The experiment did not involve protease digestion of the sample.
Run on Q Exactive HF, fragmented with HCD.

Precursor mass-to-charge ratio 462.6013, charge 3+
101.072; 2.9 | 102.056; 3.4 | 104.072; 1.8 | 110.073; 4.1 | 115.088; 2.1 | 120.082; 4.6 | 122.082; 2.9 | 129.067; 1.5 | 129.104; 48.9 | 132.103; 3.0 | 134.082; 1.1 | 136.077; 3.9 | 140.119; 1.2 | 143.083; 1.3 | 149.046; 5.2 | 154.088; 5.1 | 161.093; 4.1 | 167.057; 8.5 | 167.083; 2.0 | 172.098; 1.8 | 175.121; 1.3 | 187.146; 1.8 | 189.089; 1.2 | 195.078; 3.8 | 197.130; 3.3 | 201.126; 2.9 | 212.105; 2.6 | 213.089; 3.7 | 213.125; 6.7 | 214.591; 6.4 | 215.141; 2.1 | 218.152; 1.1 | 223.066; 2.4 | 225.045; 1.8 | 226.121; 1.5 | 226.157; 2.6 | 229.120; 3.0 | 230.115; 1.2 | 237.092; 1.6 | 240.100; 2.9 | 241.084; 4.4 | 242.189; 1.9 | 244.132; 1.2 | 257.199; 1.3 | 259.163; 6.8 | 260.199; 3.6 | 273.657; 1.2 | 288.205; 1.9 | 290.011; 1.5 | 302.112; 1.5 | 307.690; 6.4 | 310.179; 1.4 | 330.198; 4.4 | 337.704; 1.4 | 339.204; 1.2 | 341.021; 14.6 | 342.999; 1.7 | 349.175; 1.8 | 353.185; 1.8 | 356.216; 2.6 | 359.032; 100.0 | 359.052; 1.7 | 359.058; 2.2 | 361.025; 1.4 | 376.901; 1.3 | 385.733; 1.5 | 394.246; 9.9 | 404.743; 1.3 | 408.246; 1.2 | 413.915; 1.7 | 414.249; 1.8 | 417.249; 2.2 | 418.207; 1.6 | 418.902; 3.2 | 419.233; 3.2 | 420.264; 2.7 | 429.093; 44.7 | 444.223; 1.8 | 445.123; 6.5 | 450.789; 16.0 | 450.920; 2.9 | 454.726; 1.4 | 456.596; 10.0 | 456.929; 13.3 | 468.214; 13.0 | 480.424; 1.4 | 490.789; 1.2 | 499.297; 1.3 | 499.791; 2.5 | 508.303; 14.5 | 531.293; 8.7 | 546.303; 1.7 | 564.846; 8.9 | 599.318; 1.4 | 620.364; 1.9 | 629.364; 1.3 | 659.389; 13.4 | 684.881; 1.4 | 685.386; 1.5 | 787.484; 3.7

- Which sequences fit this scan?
  QELDIKKNERL (prob. 0.99)

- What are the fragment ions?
  y1 (132.103); y2 (288.205); y3 (417.249); y4 (531.293); y5 (659.389); y5++ (330.198); y6 (787.484); y6++ (394.246); y7++ (450.789); y8++ (508.303); y8+++ (339.204); y9++ (564.846); y9+++ (376.901); y10++ (629.364); y6-NH3++ (385.733); y8-H2O++ (499.297); y8-NH3++ (499.791); y10-H2O++ (620.364); b2-H2O (240.100); b2-NH3 (241.084); b3-H2O (353.185); b4-H2O (468.214); a1 (101.072); a2 (230.115); precursor-H2O+++ (456.596); precursor-NH3+++ (456.929); Imm-E (102.056)